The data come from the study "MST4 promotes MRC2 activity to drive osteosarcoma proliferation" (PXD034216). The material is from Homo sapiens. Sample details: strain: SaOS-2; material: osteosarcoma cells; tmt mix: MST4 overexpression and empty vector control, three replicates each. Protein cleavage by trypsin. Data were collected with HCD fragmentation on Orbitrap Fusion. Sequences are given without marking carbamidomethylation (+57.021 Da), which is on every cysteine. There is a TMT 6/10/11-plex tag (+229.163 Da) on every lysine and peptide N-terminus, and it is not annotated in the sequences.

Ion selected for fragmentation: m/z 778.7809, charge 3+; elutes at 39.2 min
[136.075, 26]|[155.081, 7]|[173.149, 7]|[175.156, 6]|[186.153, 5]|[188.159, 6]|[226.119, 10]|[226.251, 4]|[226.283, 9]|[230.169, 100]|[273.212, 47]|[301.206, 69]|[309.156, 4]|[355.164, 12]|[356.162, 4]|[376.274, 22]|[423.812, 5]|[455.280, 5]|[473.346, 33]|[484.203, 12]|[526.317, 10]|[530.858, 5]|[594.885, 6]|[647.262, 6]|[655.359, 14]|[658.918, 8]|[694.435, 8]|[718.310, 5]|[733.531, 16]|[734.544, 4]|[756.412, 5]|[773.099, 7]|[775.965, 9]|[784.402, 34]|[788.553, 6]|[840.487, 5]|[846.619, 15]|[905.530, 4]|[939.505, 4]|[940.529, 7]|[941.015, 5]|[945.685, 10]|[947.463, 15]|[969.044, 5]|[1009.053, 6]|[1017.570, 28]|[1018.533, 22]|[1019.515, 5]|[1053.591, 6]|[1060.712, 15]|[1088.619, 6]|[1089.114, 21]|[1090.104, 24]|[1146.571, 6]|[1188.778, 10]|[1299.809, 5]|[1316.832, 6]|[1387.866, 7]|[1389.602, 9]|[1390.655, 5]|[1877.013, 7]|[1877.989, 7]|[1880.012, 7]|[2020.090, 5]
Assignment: APGAEEYAQQDVLKK
Match probability: 99%
Calculated mass: 2333.3199 Da
Bonds covered: 14 of 14
Source protein: 2',3'-cyclic-nucleotide 3'-phosphodiesterase (CNP, P09543)
Taxon: Homo sapiens
Identified fragments: 136.075 -> immonium Y, 155.081 -> internal PG, 226.119 -> internal PGA, 230.169 -> intact tag, 273.212 -> a1+, 301.206 -> b1+, 376.274 -> y1+, 423.812 -> y3++, 455.280 -> b3+, 473.346 -> y4++, 484.203 -> internal PGAEE, 526.317 -> b4+, 530.858 -> y5++, 594.885 -> y6++, 647.262 -> internal PGAEEY, 655.359 -> b5+, 658.918 -> y7++, 694.435 -> y8++, 733.531 -> y2+, 756.412 -> a6+, 773.099 -> prec-NH3+++, 775.965 -> y9++, 784.402 -> b6+, 840.487 -> y10++, 846.619 -> y3+, 940.529 -> y12++, 945.685 -> y4+, 947.463 -> b7+, 969.044 -> y13++, 1009.053 -> y14-NH3++, 1017.570 -> y14++, 1060.712 -> y5+, 1146.571 -> b9+, 1188.778 -> y6+, 1299.809 -> y7-NH3+, 1316.832 -> y7+, 1387.866 -> y8+